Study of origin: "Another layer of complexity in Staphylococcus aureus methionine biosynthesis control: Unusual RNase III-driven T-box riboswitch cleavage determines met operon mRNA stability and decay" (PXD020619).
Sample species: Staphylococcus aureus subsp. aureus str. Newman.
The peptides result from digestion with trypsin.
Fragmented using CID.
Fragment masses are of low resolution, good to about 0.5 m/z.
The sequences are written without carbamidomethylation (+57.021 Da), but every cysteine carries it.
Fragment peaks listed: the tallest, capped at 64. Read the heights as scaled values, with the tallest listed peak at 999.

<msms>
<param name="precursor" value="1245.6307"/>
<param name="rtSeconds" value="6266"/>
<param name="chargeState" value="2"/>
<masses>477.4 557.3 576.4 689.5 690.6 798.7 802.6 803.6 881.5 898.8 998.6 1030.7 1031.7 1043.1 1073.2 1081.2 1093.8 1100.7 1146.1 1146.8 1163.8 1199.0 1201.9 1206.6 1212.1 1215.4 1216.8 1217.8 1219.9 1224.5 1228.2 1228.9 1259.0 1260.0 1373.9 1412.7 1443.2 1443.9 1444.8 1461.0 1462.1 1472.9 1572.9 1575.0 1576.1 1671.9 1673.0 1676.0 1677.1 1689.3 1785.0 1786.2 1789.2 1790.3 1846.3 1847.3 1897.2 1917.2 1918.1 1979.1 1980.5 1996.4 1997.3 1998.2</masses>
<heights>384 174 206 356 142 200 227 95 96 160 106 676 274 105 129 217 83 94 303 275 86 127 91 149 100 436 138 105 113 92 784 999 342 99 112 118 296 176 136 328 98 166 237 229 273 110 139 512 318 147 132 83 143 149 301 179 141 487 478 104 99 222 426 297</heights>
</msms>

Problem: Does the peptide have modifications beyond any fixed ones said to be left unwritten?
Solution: No reportable modification.

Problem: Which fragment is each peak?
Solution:
m/z 477.4: y5
m/z 557.3: b5-NH3
m/z 576.4: y6
m/z 689.5: y7
m/z 690.6: y7 M+1
m/z 798.7: b8-NH3
m/z 802.6: y8
m/z 803.6: y8 M+1
m/z 898.8: b9-H2O
m/z 1030.7: b10 or y10
m/z 1100.7: b11-NH3
m/z 1146.1: y11
m/z 1259.0: y12
m/z 1260.0: y12 M+1
m/z 1373.9: y13
m/z 1443.9: b14-NH3 or y14-NH3
m/z 1461.0: y14
m/z 1462.1: y14 M+1
m/z 1572.9: b15-NH3
m/z 1575.0: y15
m/z 1576.1: y15 M+1
m/z 1671.9: b16-NH3
m/z 1673.0: b16-NH3 M+1
m/z 1676.0: y16
m/z 1677.1: y16 M+1
m/z 1785.0: b17-NH3
m/z 1789.2: y17
m/z 1790.3: y17 M+1
m/z 1846.3: y18
m/z 1847.3: y18 M+1
m/z 1897.2: b18-H2O
m/z 1917.2: y19
m/z 1918.1: y19 M+1
m/z 1997.3: b19-NH3
m/z 1998.2: b19-NH3 M+1

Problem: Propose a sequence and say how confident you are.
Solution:
#1 QAMKDAGLTNSDIDEVILVGGSTR, probability 0.99